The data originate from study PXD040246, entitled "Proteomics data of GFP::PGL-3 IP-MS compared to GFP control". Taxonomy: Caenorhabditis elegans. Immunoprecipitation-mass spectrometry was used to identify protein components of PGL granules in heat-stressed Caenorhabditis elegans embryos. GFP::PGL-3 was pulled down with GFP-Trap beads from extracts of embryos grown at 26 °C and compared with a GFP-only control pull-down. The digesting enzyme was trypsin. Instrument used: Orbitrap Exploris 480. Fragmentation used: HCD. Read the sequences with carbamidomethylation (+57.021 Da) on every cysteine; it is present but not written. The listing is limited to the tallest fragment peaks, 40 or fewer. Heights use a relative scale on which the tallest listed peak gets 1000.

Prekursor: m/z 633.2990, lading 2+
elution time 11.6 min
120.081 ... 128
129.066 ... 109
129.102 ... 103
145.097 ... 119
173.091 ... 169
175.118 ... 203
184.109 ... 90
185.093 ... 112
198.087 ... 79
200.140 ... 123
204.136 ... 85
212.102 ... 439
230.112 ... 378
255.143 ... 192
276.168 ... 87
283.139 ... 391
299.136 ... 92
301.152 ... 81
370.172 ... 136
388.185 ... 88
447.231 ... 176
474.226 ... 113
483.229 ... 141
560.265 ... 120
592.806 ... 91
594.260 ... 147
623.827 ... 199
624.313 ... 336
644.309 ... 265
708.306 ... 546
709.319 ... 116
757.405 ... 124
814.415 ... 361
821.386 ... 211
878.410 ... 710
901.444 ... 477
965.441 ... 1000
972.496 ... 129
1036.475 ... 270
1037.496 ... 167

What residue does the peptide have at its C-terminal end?
Arginine (R).

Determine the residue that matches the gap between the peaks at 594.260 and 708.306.
The distance between the peaks is 114.046, which fits the residue mass of asparagine (N), 114.043.

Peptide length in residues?
Residue count: 13.

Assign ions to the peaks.
965.441 = y9 | 878.410 = y8 | 708.306 = y6 | 901.444 = y9-CH4SO | 212.102 = b3-H2O | 283.139 = b4-H2O | 230.112 = b3 | 814.415 = y8-CH4SO | 1036.475 = y10 | 644.309 = y6-CH4SO | 821.386 = y7 | 175.118 = y1 | 447.231 = y4 | 173.091 = internal AT | 594.260 = y5 | 483.229 = y9²⁺ | 370.172 = b5-H2O | 560.265 = y11-H2O²⁺ | 145.097 = internal AT-CO | 474.226 = y9-H2O²⁺ | 129.066 = b2 | 388.185 = b5 | 276.168 = y2 | 301.152 = b4

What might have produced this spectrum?
GATASGLNM[+15.9949]GNTR
Assignment confidence: high